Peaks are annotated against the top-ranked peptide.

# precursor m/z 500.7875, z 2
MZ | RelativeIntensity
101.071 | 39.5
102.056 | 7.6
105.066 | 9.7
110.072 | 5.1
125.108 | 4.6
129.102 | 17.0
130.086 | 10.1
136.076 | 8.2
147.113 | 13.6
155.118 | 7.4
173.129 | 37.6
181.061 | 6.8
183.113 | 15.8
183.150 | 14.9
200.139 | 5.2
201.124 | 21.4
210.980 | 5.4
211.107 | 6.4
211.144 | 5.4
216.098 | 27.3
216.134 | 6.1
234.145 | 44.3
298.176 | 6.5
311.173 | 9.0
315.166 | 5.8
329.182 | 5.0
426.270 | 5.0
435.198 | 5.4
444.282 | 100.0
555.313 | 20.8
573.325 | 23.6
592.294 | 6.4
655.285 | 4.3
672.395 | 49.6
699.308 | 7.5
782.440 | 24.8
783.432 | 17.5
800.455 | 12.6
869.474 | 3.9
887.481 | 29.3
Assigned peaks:
y(1) +K 147.113
y(2) +S 234.145
y(4) +PI 444.282
y(5) +E 573.325
y(6) +V 672.395
y(7) +Q 800.455
y(8) +S 887.481
b(2) +LS 201.124
b(3) +Q 329.182
y(1)-H2O 129.102
y(1)-NH3 130.086
y(2)-H2O 216.134
y(4)-H2O 426.270
y(5)-H2O 555.313
y(7)-H2O 782.440
y(7)-NH3 783.432
y(8)-H2O 869.474
b(2)-H2O 183.113
b(3)-H2O 311.173
a(2) 173.129
int PI-CO 183.150
int PI 211.144
int SQ 216.098
int PIS 298.176
int SQV 315.166
imm. Q 101.071
imm. E 102.056
ID: LSQVEPISK (prob. 0.99)
Formula: C44H77N11O15 | Precursor mass error: +0.4 ppm | Explained intensity: 87% | Protein match: 33 kDa chaperonin (hslO, P37565) | Residues: 195-203 | Taxon: Bacillus subtilis | Precursor neutral mass: 999.560 Da | Order taken from the database: P6-I7

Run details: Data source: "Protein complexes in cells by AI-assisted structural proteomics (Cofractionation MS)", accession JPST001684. The sample was prepared from Bacillus subtilis subsp. subtilis str. 168. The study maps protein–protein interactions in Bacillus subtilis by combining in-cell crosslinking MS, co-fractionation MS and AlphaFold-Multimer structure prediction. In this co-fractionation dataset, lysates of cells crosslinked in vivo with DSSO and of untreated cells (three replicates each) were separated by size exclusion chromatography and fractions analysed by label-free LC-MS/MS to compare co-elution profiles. Recorded for this sample: strain: 168. Enzyme used for proteolysis: trypsin. The peptides were measured on Q Exactive.